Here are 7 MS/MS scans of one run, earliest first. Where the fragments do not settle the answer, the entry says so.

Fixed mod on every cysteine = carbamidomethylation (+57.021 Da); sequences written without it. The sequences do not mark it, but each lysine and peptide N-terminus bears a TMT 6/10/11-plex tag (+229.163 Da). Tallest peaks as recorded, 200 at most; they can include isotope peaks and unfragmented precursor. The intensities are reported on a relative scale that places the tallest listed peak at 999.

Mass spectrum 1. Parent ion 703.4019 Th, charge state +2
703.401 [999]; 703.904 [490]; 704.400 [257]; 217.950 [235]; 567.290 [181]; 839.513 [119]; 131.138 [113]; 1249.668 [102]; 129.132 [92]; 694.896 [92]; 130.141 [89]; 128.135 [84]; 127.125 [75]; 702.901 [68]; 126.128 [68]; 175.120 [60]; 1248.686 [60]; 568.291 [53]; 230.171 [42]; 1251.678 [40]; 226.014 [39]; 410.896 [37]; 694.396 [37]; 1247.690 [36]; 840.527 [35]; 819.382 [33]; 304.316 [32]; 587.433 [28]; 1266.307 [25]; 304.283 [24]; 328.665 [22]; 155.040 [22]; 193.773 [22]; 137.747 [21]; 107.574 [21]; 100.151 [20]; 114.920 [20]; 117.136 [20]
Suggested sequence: KHDGSTFR [medium, 80%]
Peak assignments: 126.13 is reporter, 127.13 is reporter, 128.14 is reporter, 129.13 is reporter, 130.14 is reporter, 131.14 is reporter, 175.12 is y1, 230.17 is intact tag, 567.29 is y5, 568.29 is y5 13C, 587.43 is b1, 694.40 is p-H2O²⁺, 694.90 is p-NH3²⁺, 703.40 is p²⁺, 703.90 is p²⁺ 13C, 704.40 is p²⁺ 13C2, 819.38 is y7, 839.51 is b3

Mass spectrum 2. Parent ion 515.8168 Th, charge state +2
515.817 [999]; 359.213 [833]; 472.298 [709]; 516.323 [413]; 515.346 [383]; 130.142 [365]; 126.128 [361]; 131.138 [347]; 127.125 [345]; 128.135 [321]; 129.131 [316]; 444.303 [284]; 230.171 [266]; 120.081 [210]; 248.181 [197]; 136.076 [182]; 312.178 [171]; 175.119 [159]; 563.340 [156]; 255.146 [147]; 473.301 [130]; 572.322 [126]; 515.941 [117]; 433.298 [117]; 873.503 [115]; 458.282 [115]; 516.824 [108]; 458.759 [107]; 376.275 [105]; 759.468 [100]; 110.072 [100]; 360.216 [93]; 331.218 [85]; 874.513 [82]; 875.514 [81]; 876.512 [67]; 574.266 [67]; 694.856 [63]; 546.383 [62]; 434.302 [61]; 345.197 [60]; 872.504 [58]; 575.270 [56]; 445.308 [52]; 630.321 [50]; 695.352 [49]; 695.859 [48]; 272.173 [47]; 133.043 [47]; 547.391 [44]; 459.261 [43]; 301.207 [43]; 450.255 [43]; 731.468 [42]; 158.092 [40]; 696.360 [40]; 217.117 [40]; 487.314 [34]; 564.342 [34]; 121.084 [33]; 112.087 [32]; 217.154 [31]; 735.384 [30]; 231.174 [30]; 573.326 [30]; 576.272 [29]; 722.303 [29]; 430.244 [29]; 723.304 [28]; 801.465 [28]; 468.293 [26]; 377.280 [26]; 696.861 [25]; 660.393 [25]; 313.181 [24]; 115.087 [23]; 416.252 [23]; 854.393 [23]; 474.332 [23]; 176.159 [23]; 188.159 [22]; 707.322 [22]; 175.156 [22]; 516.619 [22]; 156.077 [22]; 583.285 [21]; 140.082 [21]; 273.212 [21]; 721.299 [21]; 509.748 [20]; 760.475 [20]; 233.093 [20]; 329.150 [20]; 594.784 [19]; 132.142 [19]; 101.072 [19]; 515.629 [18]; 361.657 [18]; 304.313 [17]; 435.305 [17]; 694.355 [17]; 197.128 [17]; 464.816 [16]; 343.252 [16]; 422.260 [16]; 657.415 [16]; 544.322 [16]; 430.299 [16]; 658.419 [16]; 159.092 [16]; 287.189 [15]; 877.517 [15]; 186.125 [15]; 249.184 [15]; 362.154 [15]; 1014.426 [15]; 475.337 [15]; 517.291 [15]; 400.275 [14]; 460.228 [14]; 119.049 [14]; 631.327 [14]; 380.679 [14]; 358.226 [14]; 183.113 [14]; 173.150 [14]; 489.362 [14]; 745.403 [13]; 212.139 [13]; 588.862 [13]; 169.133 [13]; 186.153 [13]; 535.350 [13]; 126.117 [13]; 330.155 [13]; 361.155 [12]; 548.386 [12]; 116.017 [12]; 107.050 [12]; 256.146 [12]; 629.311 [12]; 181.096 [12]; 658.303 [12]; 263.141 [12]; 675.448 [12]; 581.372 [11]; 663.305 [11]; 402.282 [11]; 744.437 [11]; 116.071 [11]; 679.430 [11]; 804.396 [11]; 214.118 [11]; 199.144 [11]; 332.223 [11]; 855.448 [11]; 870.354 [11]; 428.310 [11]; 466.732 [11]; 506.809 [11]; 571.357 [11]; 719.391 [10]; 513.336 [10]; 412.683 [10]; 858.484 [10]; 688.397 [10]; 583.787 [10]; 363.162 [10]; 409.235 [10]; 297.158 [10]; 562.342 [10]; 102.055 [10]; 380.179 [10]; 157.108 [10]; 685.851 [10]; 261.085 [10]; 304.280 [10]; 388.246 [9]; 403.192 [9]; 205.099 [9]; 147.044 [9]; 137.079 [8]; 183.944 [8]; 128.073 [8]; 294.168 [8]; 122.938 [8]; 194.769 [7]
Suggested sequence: GYLPVPR [high, 99%]
Modified residues: only the fixed ones
Monoisotopic mass: 1029.6174 Da
Precursor mass error: +1.6 ppm
Stretches of unproven order: none
Peak assignments: 112.09 is imm. R-NH3, 126.12 is reporter, 126.13 is reporter, 127.13 is reporter, 128.14 is reporter, 129.13 is reporter, 130.14 is reporter, 131.14 is reporter, 132.14 is reporter 13C, 136.08 is imm. Y, 137.08 is imm. Y 13C, 157.11 is y1-H2O, 158.09 is y1-NH3, 175.12 is y1, 230.17 is intact tag, 231.17 is intact tag 13C, 255.15 is y2-NH3, 256.15 is y2-NH3 13C, 272.17 is y2, 287.19 is b1, 422.26 is a2, 450.26 is b2, 468.29 is y4, 506.81 is p-H2O²⁺, 515.82 is p²⁺, 516.32 is p²⁺ 13C, 516.82 is p²⁺ 13C2, 535.35 is a3, 563.34 is b3, 564.34 is b3 13C, 581.37 is y5, 660.39 is b4, 731.47 is a5, 744.44 is y6, 759.47 is b5, 760.48 is b5 13C

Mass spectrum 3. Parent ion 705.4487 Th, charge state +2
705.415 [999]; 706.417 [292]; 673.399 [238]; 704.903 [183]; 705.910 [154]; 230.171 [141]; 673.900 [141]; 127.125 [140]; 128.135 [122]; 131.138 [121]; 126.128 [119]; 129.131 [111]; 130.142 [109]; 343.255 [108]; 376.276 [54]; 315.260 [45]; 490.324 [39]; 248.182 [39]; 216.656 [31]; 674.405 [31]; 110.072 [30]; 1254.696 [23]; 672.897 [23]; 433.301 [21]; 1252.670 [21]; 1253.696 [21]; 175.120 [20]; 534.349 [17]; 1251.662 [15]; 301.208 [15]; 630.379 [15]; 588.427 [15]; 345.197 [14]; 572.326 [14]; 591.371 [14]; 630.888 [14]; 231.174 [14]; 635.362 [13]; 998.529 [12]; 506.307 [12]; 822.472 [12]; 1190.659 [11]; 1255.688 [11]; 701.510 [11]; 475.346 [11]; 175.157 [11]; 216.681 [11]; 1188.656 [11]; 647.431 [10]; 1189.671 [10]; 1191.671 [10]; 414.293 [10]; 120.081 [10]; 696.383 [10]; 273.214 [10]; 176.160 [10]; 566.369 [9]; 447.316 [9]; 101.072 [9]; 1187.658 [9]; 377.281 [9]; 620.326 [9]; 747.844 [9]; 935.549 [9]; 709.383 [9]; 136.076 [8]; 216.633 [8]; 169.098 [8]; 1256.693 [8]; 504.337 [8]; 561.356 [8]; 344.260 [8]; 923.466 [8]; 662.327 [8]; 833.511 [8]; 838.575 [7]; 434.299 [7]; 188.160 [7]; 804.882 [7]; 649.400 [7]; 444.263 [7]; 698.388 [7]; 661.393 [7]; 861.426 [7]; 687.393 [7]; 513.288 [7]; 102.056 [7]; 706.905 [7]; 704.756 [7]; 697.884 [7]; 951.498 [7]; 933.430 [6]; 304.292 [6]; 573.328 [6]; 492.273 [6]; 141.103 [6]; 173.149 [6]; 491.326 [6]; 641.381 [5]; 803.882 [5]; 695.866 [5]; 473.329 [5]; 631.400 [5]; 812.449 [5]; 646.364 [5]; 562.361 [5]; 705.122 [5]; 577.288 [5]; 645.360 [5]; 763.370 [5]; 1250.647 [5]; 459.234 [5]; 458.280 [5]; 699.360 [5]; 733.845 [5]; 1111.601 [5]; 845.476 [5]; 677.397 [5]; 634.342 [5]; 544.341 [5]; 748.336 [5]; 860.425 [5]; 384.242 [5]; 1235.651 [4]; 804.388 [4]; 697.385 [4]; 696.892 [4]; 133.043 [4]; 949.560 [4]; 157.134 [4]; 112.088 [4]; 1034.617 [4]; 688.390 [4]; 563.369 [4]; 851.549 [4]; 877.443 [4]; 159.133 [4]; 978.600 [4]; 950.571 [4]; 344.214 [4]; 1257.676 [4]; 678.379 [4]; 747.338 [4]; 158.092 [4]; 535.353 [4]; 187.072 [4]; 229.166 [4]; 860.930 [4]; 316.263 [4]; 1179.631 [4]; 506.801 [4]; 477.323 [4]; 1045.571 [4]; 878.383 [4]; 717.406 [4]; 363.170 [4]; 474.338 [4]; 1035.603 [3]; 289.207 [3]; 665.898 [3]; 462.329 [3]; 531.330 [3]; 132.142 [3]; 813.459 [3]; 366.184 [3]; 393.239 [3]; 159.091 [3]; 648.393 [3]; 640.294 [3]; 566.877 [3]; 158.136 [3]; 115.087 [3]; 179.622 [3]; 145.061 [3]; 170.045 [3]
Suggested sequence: DVQHLLVK [fairly high, 90%]
Modified residues: only the fixed ones
Monoisotopic mass: 1408.8808 Da
Precursor mass error: +1.5 ppm
Stretches of unproven order: none
Peak assignments: 101.07 is imm. Q, 110.07 is imm. H, 126.13 is reporter, 127.13 is reporter, 128.14 is reporter, 129.13 is reporter, 130.14 is reporter, 131.14 is reporter, 132.14 is reporter 13C, 230.17 is intact tag, 231.17 is intact tag 13C, 345.20 is b1, 376.28 is y1, 377.28 is y1 13C, 444.26 is b2, 475.35 is y2, 572.33 is b3, 573.33 is b3 13C, 588.43 is y3, 701.51 is y4, 709.38 is b4, 822.47 is b5, 838.58 is y5, 935.55 is b6, 1034.62 is b7

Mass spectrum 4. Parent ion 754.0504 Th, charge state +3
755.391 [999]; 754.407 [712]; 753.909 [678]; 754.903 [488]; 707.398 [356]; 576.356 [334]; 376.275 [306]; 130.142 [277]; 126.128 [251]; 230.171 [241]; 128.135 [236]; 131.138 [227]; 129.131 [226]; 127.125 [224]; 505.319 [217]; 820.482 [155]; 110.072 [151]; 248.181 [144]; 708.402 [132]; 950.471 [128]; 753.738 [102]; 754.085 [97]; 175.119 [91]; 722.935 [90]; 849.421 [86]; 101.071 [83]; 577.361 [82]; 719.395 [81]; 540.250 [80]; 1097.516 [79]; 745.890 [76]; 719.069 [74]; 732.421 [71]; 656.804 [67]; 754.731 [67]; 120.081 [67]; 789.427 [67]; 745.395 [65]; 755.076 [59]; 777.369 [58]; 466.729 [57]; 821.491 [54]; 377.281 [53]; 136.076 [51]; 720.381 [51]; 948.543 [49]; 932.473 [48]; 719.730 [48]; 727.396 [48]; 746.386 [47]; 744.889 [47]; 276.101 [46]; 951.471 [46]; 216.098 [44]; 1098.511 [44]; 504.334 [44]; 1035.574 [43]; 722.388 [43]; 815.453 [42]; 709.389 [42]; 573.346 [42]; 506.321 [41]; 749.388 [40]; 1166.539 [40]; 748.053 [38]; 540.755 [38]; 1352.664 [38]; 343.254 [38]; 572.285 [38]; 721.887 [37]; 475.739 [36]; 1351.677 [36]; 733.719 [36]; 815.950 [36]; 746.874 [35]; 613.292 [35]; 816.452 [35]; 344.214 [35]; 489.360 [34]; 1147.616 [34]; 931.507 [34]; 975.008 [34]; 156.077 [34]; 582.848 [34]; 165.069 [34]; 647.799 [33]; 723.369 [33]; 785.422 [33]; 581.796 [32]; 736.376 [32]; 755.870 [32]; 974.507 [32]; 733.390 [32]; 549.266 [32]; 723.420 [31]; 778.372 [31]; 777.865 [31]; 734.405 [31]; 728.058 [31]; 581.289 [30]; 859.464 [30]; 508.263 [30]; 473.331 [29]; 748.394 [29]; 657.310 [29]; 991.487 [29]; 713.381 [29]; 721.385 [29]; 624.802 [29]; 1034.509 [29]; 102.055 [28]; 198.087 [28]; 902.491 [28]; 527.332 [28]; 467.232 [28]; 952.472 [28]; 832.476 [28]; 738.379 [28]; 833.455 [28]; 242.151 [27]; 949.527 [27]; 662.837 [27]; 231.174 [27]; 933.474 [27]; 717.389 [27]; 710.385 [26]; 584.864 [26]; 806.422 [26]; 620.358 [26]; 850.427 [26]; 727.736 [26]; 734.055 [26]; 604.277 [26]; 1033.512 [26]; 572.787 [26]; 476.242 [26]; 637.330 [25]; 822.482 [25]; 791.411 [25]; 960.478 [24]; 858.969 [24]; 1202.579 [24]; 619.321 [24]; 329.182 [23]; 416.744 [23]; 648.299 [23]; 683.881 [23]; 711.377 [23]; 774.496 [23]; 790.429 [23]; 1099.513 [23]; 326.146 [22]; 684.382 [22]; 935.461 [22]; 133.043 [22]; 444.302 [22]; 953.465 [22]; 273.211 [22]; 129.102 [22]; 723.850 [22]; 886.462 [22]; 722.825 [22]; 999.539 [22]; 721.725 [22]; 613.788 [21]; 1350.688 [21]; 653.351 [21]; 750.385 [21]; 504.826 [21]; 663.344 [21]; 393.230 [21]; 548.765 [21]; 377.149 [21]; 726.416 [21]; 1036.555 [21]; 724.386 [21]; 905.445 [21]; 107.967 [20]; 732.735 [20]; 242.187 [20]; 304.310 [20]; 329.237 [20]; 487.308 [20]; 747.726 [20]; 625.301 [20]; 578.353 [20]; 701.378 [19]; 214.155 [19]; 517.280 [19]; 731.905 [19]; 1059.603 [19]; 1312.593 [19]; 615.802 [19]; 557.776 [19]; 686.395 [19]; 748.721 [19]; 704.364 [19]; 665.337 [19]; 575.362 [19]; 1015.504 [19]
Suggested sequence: LTEM(+15.99)ETM(+15.99)QSQLMAEK [high, 99%]
Modified residues: oxidation on M4 and oxidation on M7
Monoisotopic mass: 2259.1202 Da
Precursor mass error: +4.0 ppm
Stretches of unproven order: none
Peak assignments: 101.07 is imm. Q, 102.06 is imm. E, 126.13 is reporter, 127.13 is reporter, 128.14 is reporter, 129.13 is reporter, 130.14 is reporter, 131.14 is reporter, 230.17 is intact tag, 231.17 is intact tag 13C, 329.18 is int. SQL, 343.25 is b1, 376.28 is y1, 377.15 is int. TM(+15.99)Q, 377.28 is y1 13C, 444.30 is b2, 487.31 is y2-H2O, 505.32 is y2, 506.32 is y2 13C, 573.35 is b3, 576.36 is y3, 577.36 is y3 13C, 707.40 is y4, 708.40 is y4 13C, 720.38 is b4, 721.39 is b4 13C, 785.42 is b5-CH4SO, 820.48 is y5, 821.49 is y5 13C, 849.42 is b5, 850.43 is b5 13C, 931.51 is y6-NH3, 948.54 is y6, 950.47 is b6, 951.47 is b6 13C, 952.47 is b6 13C2, 1033.51 is b7-CH4SO, 1034.51 is b7-CH4SO 13C, 1035.57 is y7, 1097.52 is b7, 1098.51 is b7 13C, 1099.51 is b7 13C2, 1312.59 is b9

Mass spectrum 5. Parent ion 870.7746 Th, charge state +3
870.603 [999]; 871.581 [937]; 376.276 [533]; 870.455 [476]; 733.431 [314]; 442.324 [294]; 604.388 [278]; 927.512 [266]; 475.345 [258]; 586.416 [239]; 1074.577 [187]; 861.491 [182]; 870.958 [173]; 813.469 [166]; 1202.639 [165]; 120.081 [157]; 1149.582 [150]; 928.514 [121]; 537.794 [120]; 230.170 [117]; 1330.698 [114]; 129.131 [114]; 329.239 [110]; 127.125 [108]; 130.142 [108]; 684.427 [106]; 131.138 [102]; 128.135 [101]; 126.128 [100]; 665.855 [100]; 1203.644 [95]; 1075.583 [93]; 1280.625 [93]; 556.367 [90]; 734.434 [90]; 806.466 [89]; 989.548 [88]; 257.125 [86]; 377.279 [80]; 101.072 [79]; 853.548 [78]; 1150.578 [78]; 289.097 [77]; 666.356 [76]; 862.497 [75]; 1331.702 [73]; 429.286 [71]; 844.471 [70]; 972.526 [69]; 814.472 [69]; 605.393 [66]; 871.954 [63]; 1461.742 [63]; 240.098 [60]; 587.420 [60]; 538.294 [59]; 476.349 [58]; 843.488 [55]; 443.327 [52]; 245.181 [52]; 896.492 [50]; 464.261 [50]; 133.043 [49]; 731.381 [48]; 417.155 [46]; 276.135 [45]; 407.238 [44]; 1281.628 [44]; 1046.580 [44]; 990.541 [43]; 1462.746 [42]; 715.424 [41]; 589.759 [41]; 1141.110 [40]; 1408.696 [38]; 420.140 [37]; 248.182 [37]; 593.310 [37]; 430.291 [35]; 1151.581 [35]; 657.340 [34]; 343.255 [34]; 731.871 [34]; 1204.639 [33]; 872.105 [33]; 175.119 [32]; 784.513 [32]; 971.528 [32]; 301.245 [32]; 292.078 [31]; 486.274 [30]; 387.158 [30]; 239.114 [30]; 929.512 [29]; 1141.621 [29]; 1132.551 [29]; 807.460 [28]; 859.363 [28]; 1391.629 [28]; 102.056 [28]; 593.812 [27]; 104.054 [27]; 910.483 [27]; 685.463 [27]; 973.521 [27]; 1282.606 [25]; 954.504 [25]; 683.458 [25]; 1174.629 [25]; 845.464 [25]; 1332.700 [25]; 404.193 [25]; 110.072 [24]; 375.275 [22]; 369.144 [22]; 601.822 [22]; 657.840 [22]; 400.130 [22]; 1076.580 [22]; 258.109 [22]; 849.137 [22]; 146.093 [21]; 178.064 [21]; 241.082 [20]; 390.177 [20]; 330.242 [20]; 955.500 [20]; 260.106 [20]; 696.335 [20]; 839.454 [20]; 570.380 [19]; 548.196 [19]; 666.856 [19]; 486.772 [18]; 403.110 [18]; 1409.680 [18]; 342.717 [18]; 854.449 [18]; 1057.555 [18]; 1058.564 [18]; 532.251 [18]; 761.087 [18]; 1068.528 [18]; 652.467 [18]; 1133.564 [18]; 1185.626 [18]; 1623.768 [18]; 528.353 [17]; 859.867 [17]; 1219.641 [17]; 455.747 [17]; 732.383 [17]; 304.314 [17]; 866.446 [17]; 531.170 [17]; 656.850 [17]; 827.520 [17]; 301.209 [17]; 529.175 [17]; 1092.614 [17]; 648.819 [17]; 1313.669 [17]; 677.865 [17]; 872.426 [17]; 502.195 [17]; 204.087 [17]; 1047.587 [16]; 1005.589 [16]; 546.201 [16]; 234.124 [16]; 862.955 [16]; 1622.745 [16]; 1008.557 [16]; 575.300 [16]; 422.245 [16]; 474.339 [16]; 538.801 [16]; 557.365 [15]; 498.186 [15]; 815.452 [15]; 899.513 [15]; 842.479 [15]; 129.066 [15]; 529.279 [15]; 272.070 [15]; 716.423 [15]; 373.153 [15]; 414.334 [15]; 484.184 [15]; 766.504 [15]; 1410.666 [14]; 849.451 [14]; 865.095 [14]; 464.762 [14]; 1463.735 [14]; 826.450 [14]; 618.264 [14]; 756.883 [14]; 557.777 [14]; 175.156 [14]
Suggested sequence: VINQENFQQMCQQEEVK [high, 99%]
Modified residues: only the fixed ones
Monoisotopic mass: 2609.2984 Da
Precursor mass error: +1.4 ppm
Stretches of unproven order: none
Peak assignments: 101.07 is imm. Q, 102.06 is imm. E, 104.05 is imm. M, 120.08 is imm. F, 126.13 is reporter, 127.13 is reporter, 128.14 is reporter, 129.13 is reporter, 130.14 is reporter, 131.14 is reporter, 133.04 is imm. C(cam), 230.17 is intact tag, 240.10 is int. QE-H2O, 257.13 is int. QQ, 258.11 is int. QE, 260.11 is int. QM, 276.14 is int. FQ, 289.10 is int. CQ, 292.08 is int. MC, 301.25 is a1, 329.24 is b1, 330.24 is b1 13C, 376.28 is y1, 377.28 is y1 13C, 390.18 is int. NFQ, 404.19 is int. FQQ, 414.33 is a2, 417.16 is int. CQQ, 420.14 is int. QMC, 422.25 is y5-H2O²⁺, 442.32 is b2, 443.33 is b2 13C, 475.35 is y2, 476.35 is y2 13C, 486.27 is y6-H2O²⁺, 486.77 is y6-H2O²⁺ 13C, 546.20 is int. CQQE, 548.20 is int. QQMC, 556.37 is b3, 557.37 is b3 13C, 575.30 is y7²⁺, 604.39 is y3, 605.39 is y3 13C, 684.43 is b4, 696.34 is y9-NH3²⁺, 715.42 is y4-H2O, 716.42 is y4-H2O 13C, 733.43 is y4, 734.43 is y4 13C, 813.47 is b5, 814.47 is b5 13C, 844.47 is y5-NH3, 861.49 is y5, 862.50 is y5 13C, 865.10 is p-NH3³⁺, 899.51 is a6, 910.48 is b6-NH3, 927.51 is b6, 928.51 is b6 13C, 929.51 is b6 13C2, 972.53 is y6-NH3, 973.52 is y6-NH3 13C, 989.55 is y6, 1046.58 is a7, 1047.59 is a7 13C, 1057.56 is b7-NH3, 1058.56 is b7-NH3 13C, 1074.58 is b7, 1075.58 is b7 13C, 1076.58 is b7 13C2, 1132.55 is y7-NH3, 1133.56 is y7-NH3 13C, 1149.58 is y7, 1150.58 is y7 13C, 1151.58 is y7 13C2, 1202.64 is b8, 1203.64 is b8 13C, 1204.64 is b8 13C2, 1280.63 is y8, 1281.63 is y8 13C, 1313.67 is b9-NH3, 1330.70 is b9, 1331.70 is b9 13C, 1332.70 is b9 13C2, 1461.74 is b10, 1462.75 is b10 13C

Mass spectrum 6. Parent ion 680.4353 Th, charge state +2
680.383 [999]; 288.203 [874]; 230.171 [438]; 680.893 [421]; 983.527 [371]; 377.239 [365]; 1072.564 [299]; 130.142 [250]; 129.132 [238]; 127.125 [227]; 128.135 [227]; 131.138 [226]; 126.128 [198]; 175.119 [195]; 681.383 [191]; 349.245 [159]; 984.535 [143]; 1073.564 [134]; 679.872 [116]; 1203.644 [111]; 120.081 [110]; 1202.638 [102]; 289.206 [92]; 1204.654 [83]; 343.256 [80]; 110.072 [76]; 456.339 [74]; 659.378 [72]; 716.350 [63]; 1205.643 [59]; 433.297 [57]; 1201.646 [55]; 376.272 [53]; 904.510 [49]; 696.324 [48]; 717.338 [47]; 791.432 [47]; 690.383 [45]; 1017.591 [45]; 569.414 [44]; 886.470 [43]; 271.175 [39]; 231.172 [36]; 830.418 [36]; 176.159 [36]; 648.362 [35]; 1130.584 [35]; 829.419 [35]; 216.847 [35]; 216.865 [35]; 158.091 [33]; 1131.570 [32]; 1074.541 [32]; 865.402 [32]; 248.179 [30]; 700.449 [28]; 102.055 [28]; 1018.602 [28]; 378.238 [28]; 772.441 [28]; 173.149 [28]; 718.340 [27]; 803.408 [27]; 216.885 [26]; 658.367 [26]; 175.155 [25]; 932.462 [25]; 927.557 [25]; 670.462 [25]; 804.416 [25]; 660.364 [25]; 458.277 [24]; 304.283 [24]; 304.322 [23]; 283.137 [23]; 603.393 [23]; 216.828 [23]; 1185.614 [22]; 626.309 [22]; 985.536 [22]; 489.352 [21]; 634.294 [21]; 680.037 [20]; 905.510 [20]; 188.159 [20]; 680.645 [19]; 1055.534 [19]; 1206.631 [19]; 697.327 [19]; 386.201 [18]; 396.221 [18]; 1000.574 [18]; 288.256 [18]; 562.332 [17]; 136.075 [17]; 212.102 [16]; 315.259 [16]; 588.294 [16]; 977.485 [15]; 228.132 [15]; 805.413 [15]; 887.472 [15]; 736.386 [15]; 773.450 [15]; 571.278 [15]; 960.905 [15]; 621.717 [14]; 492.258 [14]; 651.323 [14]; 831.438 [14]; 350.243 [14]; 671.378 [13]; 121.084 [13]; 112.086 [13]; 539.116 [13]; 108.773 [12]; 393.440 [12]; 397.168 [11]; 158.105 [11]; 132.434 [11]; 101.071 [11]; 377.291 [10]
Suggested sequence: LILTGAEGK [fairly high, 90%]
Modified residues: only the fixed ones
Monoisotopic mass: 1358.8539 Da
Precursor mass error: +1.6 ppm
Stretches of unproven order: G5-A6
Peak assignments: 102.06 is imm. E, 126.13 is reporter, 127.13 is reporter, 128.14 is reporter, 129.13 is reporter, 130.14 is reporter, 131.14 is reporter, 315.26 is a1, 343.26 is b1, 376.27 is y1, 396.22 is y6²⁺, 433.30 is y2, 456.34 is b2, 562.33 is y3, 569.41 is b3, 670.46 is b4, 690.38 is y5, 791.43 is y6, 904.51 is y7, 905.51 is y7 13C, 927.56 is b7, 1000.57 is y8-NH3, 1017.59 is y8, 1018.60 is y8 13C

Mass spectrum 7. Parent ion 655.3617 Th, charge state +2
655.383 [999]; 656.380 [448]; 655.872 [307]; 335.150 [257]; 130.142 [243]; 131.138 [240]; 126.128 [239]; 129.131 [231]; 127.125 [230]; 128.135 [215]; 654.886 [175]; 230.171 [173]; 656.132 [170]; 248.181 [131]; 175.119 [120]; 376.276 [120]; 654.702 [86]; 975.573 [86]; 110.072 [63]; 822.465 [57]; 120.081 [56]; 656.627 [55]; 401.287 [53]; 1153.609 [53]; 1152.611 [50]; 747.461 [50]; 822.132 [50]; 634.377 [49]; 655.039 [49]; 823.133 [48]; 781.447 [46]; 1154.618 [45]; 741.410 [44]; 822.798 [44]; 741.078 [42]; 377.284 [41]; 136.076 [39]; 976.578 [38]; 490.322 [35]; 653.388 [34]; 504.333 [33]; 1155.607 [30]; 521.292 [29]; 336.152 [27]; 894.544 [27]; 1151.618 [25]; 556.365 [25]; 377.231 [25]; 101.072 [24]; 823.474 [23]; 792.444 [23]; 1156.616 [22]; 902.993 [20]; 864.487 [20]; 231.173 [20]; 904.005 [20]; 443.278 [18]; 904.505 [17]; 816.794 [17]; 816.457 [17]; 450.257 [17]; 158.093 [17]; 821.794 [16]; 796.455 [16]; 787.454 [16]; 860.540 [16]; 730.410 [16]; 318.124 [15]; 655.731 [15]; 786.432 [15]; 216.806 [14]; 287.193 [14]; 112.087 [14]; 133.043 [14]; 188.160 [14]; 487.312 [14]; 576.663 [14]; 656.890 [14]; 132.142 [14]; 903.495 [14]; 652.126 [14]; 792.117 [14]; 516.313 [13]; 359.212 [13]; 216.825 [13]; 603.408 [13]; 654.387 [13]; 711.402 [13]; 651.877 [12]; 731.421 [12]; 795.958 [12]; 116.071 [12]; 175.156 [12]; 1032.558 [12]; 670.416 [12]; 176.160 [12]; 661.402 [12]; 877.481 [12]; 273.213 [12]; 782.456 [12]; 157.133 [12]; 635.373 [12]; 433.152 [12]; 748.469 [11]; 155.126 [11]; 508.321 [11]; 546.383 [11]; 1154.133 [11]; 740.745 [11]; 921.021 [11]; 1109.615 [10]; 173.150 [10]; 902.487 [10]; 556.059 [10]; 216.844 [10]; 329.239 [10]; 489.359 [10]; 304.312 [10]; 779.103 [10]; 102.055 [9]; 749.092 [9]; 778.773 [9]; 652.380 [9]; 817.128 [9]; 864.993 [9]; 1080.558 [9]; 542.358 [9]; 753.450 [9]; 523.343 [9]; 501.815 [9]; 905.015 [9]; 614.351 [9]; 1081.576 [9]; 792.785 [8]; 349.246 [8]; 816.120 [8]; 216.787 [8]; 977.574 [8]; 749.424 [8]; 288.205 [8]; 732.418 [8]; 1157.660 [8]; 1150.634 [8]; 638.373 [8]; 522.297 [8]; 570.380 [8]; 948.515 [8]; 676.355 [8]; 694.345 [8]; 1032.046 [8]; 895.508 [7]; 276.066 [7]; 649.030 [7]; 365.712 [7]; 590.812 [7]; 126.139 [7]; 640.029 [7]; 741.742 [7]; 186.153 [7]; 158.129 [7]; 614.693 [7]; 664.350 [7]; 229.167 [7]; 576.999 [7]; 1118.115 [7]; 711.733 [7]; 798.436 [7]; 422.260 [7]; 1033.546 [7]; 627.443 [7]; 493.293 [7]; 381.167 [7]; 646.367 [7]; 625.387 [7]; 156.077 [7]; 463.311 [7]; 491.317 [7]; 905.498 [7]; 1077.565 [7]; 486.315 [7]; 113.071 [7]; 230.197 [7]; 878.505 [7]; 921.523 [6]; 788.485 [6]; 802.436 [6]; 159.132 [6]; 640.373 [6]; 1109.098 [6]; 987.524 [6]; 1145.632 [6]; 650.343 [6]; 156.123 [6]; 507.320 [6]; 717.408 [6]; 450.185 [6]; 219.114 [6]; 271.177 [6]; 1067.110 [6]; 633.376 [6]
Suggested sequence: GYALLIDCR [high, 99%]
Modified residues: only the fixed ones
Monoisotopic mass: 1308.7063 Da
Precursor mass error: +1.9 ppm
Stretches of unproven order: none
Peak assignments: 112.09 is imm. R-NH3, 126.13 is reporter, 127.13 is reporter, 128.14 is reporter, 129.13 is reporter, 130.14 is reporter, 131.14 is reporter, 132.14 is reporter 13C, 133.04 is imm. C(cam), 136.08 is imm. Y, 158.09 is y1-NH3, 175.12 is y1, 230.17 is intact tag, 231.17 is intact tag 13C, 287.19 is b1, 318.12 is y2-NH3, 335.15 is y2, 336.15 is y2 13C, 422.26 is a2, 433.15 is y3-NH3, 450.26 is b2, 493.29 is a3, 521.29 is b3, 522.30 is b3 13C, 634.38 is b4, 747.46 is b5, 748.47 is b5 13C, 860.54 is b6, 975.57 is b7, 976.58 is b7 13C, 977.57 is b7 13C2

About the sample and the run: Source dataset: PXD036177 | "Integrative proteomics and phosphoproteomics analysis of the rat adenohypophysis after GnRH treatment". The sample was sourced from Rattus norvegicus. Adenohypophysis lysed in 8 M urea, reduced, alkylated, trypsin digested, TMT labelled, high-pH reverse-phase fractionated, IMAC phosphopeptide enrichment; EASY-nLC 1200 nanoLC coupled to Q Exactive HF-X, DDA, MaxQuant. Sample details: material: adenohypophysis; multiplexed conditions: negative control and GnRH (gonadorelin) treated. The protease here was trypsin. How were the ions fragmented? By HCD.